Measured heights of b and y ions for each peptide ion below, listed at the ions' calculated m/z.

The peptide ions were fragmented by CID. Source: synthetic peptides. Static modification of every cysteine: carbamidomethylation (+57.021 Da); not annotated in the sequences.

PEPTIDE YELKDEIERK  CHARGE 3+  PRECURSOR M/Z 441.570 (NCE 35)
152.111 : 2 (y2 2+) | 273.174 : 14 (y4 2+) | 293.113 : 16 (b2) | 303.214 : 6 (y2) | 337.695 : 10 (y5 2+) | 389.685 : 1 (b6 2+) |
395.209 : 3 (y6 2+) | 406.197 : 2 (b3) | 432.257 : 19 (y3) | 459.256 : 7 (y7 2+) | 515.798 : 100 (y8 2+) | 545.341 : 2 (y4) |
580.320 : 27 (y9 2+) | 588.798 : 3 (b9 2+) | 649.319 : 6 (b5) | 674.383 : 2 (y5) | 778.362 : 6 (b6) | 789.410 : 3 (y6)

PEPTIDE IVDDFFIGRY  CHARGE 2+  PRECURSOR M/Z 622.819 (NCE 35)
182.081 : 2 (y1) | 213.160 : 19 (b2) | 328.187 : 8 (b3) | 338.182 : 8 (y2) | 395.204 : 89 (y3) | 443.214 : 12 (b4) |
508.288 : 43 (y4) | 532.282 : 88 (b9 2+) | 566.277 : 2 (y9 2+) | 590.282 : 22 (b5) | 655.356 : 61 (y5) | 737.350 : 27 (b6) |
802.425 : 21 (y6) | 850.435 : 36 (b7) | 907.456 : 5 (b8) | 917.452 : 14 (y7) | 1032.479 : 100 (y8) | 1063.557 : 19 (b9) |
1131.547 : 6 (y9)

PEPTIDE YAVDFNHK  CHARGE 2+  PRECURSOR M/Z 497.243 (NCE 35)
147.113 : 4 (y1) | 235.108 : 66 (b2) | 273.145 : 3 (y4 2+) | 284.172 : 4 (y2) | 330.659 : 4 (y5 2+) | 334.176 : 10 (b3) |
380.193 : 79 (y6 2+) | 398.215 : 9 (y3) | 415.711 : 27 (y7 2+) | 424.190 : 3 (b7 2+) | 449.203 : 42 (b4) | 545.283 : 41 (y4) |
596.271 : 4 (b5) | 660.310 : 76 (y5) | 710.314 : 2 (b6) | 759.378 : 100 (y6) | 830.416 : 15 (y7) | 847.373 : 11 (b7)

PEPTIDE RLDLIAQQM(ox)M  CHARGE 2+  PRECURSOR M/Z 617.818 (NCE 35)
270.192 : 2 (b2) | 297.094 : 19 (y2) | 385.219 : 7 (b3) | 405.745 : 3 (b7 2+) | 425.152 : 38 (y3) | 469.775 : 12 (b8 2+) |
498.303 : 24 (b4) | 543.292 : 89 (b9 2+) | 553.211 : 37 (y4) | 611.388 : 100 (b5) | 624.248 : 14 (y5) | 682.425 : 51 (b6) |
737.332 : 12 (y6) | 810.483 : 54 (b7) | 850.416 : 4 (y7) | 938.542 : 31 (b8) | 965.443 : 2 (y8) | 1085.577 : 3 (b9)

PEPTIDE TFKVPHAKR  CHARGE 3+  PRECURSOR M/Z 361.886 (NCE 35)
175.119 : 8 (y1) | 249.123 : 18 (b2) | 256.159 : 9 (y4 2+) | 303.214 : 4 (y2) | 304.685 : 33 (y5 2+) | 354.219 : 22 (y6 2+) |
355.703 : 47 (b6 2+) | 374.251 : 20 (y3) | 377.218 : 2 (b3) | 391.221 : 1 (b7 2+) | 418.267 : 100 (y7 2+) | 455.269 : 5 (b8 2+) |
476.287 : 3 (b4) | 491.801 : 15 (y8 2+) | 511.310 : 3 (y4) | 608.363 : 27 (y5) | 707.431 : 3 (y6)

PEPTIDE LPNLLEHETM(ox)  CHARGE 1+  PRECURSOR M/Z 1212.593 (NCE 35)
396.144 : 3 (y3) | 438.271 : 3 (b4) | 533.202 : 21 (y4) | 551.355 : 2 (b5) | 662.245 : 11 (y5) | 680.398 : 16 (b6) |
775.329 : 6 (y6) | 817.457 : 44 (b7) | 888.413 : 12 (y7) | 946.499 : 100 (b8) | 1002.456 : 26 (y8) | 1047.547 : 50 (b9) |
1099.509 : 6 (y9)

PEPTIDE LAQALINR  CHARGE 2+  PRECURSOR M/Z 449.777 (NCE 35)
175.119 : 15 (y1) | 185.128 : 22 (b2) | 258.169 : 3 (y4 2+) | 289.162 : 41 (y2) | 313.187 : 30 (b3) | 357.716 : 100 (y6 2+) |
384.224 : 46 (b4) | 393.235 : 26 (y7 2+) | 402.246 : 89 (y3) | 497.308 : 44 (b5) | 515.330 : 54 (y4) | 586.367 : 83 (y5) |
610.392 : 19 (b6) | 714.426 : 43 (y6) | 724.435 : 5 (b7) | 785.463 : 8 (y7)

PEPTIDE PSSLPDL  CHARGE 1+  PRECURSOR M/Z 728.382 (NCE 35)
247.129 : 2 (y2) | 272.124 : 4 (b3) | 344.182 : 100 (y3) | 385.208 : 36 (b4) | 457.266 : 10 (y4) | 482.261 : 3 (b5) |
544.298 : 3 (y5) | 597.288 : 34 (b6)

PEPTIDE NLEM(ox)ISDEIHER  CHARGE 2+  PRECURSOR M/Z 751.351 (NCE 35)
228.134 : 5 (b2) | 304.162 : 11 (y2) | 357.177 : 9 (b3) | 441.220 : 37 (y3) | 504.212 : 18 (b4) | 554.305 : 19 (y4) |
573.266 : 18 (y9 2+) | 599.774 : 5 (b10 2+) | 617.296 : 14 (b5) | 637.788 : 46 (y10 2+) | 683.347 : 32 (y5) | 694.330 : 18 (y11 2+) |
704.328 : 4 (b6) | 798.374 : 23 (y6) | 819.355 : 5 (b7) | 885.406 : 100 (y7) | 948.398 : 5 (b8) | 998.490 : 42 (y8) |
1061.482 : 14 (b9) | 1145.526 : 32 (y9) | 1198.541 : 11 (b10) | 1274.568 : 16 (y10) | 1327.583 : 7 (b11)

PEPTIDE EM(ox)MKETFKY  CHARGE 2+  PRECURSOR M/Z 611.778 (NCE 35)
277.085 : 18 (b2) | 310.176 : 36 (y2) | 457.245 : 18 (y3) | 521.241 : 100 (b8 2+) | 547.256 : 18 (y8 2+) | 558.292 : 27 (y4) |
687.335 : 27 (y5) | 766.311 : 18 (b6) | 815.430 : 18 (y6) | 913.379 : 55 (b7) | 946.470 : 27 (y7)

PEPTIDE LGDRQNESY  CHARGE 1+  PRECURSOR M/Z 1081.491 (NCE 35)
442.241 : 14 (b4) | 570.299 : 4 (b5) | 684.342 : 10 (b6) | 796.358 : 100 (y6) | 813.385 : 45 (b7) | 900.417 : 11 (b8) |
911.385 : 6 (y7) | 968.407 : 2 (y8)

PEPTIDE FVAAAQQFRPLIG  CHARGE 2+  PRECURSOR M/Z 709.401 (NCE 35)
247.144 : 4 (b2) | 318.181 : 6 (b3) | 389.218 : 5 (b4) | 399.260 : 53 (y4) | 415.748 : 2 (y7 2+) | 460.255 : 9 (b5) |
510.275 : 7 (b9 2+) | 515.296 : 2 (y9 2+) | 550.814 : 1 (y10 2+) | 555.361 : 47 (y5) | 558.801 : 5 (b10 2+) | 586.333 : 7 (y11 2+) |
588.314 : 9 (b6) | 615.343 : 23 (b11 2+) | 635.867 : 2 (y12 2+) | 671.885 : 49 (b12 2+) | 702.430 : 10 (y6) | 716.373 : 14 (b7) |
830.488 : 21 (y7) | 863.441 : 26 (b8) | 958.547 : 22 (y8) | 1019.542 : 100 (b9) | 1029.584 : 15 (y9) | 1100.621 : 10 (y10) |
1171.658 : 10 (y11) | 1229.679 : 6 (b11)

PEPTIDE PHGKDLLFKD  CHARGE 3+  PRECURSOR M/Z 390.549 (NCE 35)
134.045 : 7 (y1) | 210.621 : 5 (b4 2+) | 235.119 : 33 (b2) | 261.650 : 7 (y4 2+) | 262.140 : 14 (y2) | 268.135 : 17 (b5 2+) |
292.140 : 4 (b3) | 318.192 : 11 (y5 2+) | 324.677 : 32 (b6 2+) | 375.705 : 33 (y6 2+) | 381.219 : 66 (b7 2+) | 409.208 : 45 (y3) |
420.235 : 9 (b4) | 439.753 : 7 (y7 2+) | 454.753 : 11 (b8 2+) | 468.263 : 100 (y8 2+) | 518.801 : 11 (b9 2+) | 522.292 : 42 (y4) |
535.262 : 39 (b5) | 536.793 : 80 (y9 2+) | 635.376 : 16 (y5) | 648.346 : 7 (b6) | 750.403 : 5 (y6) | 761.430 : 3 (b7) |
908.499 : 4 (b8)